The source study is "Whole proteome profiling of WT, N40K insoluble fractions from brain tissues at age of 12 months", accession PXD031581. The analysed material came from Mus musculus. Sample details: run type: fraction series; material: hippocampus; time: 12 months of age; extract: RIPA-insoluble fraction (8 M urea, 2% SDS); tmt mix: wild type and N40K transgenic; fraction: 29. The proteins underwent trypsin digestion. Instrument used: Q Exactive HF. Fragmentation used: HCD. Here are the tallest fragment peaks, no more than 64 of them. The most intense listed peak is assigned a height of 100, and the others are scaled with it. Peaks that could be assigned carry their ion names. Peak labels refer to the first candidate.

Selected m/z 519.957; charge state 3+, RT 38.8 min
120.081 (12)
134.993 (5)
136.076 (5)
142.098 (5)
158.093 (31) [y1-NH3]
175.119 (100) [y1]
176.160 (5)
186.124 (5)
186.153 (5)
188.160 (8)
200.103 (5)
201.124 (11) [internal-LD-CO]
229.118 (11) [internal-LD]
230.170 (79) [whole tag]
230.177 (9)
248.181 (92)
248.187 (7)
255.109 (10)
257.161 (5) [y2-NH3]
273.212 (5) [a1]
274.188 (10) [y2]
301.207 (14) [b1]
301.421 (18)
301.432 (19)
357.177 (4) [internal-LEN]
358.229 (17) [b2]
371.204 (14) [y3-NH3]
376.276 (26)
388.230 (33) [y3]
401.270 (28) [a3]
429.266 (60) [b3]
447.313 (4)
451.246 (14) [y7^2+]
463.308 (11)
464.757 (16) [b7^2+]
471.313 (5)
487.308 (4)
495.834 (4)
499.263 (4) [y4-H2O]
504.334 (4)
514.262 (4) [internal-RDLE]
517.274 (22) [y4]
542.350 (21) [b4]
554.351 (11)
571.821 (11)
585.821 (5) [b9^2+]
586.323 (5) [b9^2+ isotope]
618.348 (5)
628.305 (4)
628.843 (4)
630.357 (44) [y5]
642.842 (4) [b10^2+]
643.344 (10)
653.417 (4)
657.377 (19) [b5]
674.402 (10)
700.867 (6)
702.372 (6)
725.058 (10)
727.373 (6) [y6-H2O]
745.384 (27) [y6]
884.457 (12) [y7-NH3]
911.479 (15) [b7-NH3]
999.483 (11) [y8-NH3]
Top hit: [+229.1629]-AGALDRDLENVR, 99%
Calculated mass: 1556.8474 Da
Explained intensity: 65%
Cleavages seen: 11 of 11
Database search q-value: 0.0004
Protein match: Laminin subunit alpha-1 (Lama1, P19137)
Position in protein: 1889-1900
Measured neutral mass: 1556.849 Da
Order not fixed by the main ion series: none